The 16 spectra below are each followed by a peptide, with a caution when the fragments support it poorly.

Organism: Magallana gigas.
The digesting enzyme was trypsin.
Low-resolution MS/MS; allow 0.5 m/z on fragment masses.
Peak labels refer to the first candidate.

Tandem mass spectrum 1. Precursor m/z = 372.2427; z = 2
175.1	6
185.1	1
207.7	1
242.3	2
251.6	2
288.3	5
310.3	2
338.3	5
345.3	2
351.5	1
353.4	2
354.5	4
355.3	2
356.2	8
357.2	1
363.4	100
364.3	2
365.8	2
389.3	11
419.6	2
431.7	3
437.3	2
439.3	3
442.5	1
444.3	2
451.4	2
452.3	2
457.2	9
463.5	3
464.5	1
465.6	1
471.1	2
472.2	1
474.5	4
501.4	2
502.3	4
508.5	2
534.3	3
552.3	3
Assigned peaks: -
Rank 1: no confident match

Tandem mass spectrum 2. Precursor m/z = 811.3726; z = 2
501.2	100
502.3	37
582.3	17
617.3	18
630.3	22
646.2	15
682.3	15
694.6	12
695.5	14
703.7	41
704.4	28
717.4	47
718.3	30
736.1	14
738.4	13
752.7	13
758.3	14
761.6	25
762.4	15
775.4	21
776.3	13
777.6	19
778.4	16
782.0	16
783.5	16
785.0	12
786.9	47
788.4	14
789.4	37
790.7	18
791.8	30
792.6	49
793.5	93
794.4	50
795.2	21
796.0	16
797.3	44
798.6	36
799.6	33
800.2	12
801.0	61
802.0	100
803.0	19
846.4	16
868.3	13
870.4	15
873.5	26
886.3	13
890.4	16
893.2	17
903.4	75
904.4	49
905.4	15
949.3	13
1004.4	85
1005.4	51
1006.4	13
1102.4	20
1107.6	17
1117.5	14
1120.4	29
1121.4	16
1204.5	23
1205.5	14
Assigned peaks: -
Rank 1: unidentified

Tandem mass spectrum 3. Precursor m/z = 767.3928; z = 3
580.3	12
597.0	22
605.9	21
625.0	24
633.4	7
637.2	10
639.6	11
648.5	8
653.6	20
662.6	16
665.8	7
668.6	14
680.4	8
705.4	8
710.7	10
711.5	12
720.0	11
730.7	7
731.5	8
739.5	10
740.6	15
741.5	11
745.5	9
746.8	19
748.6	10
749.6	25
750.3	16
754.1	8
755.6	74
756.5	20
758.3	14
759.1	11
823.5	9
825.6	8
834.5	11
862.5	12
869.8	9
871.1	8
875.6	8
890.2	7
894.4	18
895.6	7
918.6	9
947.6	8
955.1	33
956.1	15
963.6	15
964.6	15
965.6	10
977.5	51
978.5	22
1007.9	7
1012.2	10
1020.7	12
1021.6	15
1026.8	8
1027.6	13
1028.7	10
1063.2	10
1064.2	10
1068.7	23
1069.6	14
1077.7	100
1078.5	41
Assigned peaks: -
Rank 1: none found

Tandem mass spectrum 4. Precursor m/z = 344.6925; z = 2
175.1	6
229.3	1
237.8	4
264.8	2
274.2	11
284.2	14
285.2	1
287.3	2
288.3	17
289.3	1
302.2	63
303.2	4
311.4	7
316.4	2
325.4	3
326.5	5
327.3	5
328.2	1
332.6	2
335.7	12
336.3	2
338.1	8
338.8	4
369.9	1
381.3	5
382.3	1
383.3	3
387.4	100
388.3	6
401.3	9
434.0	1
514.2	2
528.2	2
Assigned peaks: -
Rank 1: unidentified

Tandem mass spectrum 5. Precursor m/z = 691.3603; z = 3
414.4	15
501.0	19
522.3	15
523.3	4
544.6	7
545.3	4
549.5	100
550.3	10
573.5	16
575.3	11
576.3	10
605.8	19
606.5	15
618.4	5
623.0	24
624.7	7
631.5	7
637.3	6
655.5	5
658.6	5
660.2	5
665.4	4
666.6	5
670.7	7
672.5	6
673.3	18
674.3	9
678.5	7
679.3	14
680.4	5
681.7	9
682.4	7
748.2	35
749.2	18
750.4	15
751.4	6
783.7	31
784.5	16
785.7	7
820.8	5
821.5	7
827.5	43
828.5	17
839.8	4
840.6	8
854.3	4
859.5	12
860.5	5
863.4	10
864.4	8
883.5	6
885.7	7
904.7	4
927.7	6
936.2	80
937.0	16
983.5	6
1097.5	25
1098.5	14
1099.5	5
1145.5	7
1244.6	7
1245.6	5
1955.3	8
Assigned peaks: -
Rank 1: unassigned

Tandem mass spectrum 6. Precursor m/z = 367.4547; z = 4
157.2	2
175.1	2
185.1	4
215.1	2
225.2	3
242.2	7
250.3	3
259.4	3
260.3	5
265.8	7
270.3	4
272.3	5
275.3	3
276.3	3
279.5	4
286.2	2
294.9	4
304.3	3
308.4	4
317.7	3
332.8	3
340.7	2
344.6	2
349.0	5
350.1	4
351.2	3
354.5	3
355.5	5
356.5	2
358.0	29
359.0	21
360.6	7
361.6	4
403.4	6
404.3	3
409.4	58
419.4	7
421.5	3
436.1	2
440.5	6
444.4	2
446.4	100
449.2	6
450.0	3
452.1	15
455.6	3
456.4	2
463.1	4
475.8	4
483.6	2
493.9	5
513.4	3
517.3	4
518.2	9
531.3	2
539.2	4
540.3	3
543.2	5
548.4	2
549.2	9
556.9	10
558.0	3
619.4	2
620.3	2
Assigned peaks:
  260.3 y2
  409.4 y10(3+)
  452.1 y11(3+)
  517.3 y4
  556.9 y9(2+)
Rank 1: LQISDKQHQELK (prob. 80%) or something unlisted (prob. 20%)

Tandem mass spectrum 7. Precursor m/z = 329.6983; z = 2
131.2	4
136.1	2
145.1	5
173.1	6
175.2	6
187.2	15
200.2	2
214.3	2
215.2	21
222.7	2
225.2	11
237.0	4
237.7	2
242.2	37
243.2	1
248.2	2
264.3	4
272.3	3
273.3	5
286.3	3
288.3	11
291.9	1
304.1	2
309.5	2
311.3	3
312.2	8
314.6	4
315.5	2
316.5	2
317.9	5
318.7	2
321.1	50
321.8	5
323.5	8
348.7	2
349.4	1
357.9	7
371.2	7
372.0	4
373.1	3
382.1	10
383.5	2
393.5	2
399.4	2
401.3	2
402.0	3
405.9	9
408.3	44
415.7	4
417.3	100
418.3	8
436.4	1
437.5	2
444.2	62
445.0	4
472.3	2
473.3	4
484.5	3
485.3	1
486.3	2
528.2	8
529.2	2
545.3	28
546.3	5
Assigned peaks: -
Rank 1: not identified

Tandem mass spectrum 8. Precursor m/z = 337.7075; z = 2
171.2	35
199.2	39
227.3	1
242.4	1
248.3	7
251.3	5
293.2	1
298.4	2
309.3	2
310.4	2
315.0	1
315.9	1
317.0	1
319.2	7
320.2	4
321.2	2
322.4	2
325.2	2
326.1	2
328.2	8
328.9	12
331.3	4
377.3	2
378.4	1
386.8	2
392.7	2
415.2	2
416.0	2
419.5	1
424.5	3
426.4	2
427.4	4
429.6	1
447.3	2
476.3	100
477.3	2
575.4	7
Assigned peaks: -
Rank 1: no confident match

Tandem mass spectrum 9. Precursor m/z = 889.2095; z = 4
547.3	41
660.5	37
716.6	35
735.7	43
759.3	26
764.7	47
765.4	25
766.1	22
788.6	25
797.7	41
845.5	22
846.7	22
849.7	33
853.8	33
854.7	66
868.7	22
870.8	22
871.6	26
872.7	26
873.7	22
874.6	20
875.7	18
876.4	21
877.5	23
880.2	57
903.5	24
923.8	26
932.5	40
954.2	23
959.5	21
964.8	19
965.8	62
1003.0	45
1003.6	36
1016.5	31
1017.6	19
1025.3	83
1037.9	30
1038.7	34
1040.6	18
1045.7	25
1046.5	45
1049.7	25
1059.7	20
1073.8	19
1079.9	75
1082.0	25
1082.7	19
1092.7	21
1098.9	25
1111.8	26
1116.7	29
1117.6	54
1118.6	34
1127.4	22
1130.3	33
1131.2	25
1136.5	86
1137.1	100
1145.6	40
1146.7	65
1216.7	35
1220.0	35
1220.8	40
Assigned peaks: -
Rank 1: not identified

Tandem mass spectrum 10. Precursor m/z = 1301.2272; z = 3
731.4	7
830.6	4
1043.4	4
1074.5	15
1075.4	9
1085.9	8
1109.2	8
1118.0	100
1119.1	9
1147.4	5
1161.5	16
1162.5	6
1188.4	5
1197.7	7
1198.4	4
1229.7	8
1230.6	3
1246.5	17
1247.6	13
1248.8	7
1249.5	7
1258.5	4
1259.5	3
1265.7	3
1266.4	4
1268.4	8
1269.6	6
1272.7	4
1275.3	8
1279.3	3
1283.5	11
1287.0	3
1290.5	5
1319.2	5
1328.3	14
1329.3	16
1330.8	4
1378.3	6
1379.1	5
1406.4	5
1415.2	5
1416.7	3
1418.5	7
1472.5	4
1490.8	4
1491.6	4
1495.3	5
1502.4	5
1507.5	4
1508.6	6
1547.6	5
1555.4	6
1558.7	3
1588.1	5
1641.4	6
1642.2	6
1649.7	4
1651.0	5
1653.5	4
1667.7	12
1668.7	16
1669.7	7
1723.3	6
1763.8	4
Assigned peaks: -
Rank 1: no peptide assigned

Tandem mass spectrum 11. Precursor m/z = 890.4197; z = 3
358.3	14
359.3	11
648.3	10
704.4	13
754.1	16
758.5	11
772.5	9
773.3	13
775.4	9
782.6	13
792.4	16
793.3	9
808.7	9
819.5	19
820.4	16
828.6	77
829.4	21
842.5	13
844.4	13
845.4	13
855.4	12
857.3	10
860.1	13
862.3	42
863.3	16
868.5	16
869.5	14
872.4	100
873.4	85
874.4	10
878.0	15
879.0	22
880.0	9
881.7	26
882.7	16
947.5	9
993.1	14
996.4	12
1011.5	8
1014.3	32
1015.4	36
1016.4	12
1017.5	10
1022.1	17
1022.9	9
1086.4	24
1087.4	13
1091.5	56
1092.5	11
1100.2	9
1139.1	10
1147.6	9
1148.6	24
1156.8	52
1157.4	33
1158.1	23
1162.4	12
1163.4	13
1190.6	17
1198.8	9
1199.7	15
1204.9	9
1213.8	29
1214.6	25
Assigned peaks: -
Rank 1: no peptide assigned

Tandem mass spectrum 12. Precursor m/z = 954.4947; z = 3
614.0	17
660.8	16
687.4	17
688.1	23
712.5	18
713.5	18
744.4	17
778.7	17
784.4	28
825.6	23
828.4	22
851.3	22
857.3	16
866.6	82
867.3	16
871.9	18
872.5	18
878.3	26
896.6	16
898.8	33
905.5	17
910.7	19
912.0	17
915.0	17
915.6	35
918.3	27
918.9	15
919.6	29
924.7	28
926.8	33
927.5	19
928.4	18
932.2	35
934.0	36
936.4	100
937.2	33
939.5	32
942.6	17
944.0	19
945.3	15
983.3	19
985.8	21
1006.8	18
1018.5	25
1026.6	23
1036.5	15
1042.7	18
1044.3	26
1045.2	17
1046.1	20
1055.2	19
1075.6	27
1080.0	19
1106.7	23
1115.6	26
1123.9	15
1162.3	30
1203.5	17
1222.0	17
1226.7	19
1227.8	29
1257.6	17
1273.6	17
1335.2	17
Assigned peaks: -
Rank 1: no reliable match

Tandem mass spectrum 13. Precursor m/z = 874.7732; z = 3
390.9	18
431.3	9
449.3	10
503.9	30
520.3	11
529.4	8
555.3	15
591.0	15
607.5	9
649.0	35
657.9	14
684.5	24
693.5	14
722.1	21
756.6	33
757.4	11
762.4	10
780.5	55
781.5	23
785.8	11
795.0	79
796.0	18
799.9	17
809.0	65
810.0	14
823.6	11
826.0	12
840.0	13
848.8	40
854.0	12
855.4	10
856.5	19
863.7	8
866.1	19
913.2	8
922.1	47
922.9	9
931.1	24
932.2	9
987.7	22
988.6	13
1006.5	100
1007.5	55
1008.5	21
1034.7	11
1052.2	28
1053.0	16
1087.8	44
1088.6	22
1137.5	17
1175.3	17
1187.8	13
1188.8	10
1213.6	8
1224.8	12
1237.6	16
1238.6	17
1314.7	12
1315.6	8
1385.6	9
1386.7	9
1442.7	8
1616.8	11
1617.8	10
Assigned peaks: -
Rank 1: no peptide assigned

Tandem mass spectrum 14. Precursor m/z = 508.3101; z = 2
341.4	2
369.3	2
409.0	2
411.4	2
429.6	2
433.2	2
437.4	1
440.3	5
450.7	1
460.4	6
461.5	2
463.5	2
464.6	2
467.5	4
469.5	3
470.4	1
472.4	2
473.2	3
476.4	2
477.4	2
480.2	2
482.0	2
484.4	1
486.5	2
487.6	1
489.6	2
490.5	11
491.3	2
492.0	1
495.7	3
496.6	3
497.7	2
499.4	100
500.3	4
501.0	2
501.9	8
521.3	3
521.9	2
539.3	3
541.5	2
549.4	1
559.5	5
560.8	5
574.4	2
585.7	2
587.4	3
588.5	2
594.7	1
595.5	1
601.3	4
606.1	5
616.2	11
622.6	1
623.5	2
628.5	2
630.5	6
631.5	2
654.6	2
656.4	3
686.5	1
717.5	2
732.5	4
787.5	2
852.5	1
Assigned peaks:
  369.3 b4-17
  440.3 b5-17
  460.4 y4
  461.5 y4+i
  499.4 precursor-18(2+)
  539.3 b6-17
  559.5 y5
  630.5 y6
  631.5 y6+i
Rank 1: QGTVAVSLIK (prob. 50%) or something unlisted (prob. 50%)

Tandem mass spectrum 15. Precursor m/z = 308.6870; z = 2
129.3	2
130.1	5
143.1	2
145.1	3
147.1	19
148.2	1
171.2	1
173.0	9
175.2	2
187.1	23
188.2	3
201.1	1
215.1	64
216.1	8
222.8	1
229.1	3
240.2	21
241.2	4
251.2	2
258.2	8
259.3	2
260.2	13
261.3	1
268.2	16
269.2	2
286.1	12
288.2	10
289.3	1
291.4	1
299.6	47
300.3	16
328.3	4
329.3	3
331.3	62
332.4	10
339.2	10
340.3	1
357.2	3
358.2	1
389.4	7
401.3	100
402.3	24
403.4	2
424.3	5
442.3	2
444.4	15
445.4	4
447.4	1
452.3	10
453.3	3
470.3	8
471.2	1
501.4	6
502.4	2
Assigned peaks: -
Rank 1: unassigned

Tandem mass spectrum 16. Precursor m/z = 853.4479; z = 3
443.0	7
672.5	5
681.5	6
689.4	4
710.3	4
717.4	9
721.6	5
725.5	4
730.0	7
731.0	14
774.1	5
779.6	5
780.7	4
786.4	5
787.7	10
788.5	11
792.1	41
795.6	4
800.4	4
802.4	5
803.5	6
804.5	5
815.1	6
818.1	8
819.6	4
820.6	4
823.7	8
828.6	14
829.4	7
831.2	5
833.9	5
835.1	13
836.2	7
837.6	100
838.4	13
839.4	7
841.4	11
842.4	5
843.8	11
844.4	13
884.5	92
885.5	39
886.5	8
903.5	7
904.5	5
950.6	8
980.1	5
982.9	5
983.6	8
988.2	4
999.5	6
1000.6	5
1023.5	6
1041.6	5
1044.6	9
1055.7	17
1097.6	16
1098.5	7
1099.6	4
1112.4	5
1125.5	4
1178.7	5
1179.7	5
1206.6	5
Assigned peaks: -
Rank 1: unassigned